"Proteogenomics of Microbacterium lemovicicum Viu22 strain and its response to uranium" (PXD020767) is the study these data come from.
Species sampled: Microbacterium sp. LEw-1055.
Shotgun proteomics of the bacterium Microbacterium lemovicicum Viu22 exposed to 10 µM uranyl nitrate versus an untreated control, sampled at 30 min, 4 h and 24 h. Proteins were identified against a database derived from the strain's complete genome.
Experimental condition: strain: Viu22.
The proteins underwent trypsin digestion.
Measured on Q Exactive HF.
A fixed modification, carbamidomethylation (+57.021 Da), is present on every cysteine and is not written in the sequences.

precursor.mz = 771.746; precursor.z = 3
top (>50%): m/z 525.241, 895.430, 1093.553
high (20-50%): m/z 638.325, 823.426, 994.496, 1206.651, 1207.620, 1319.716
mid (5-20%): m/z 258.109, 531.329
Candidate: HTSGAALEQVLIGNVYEGLVSR (0.90)
Modifications: none | Theoretical neutral mass: 2312.2125 Da | Explained intensity: 95% | Cleavages seen: 8 of 21
Peaks accounted for:
531.329	y5
823.426	y7
1093.553	y10
1206.651	y11
1319.716	y12
525.241	b6
638.325	b7
895.430	b9
994.496	b10
258.109	int(EQ)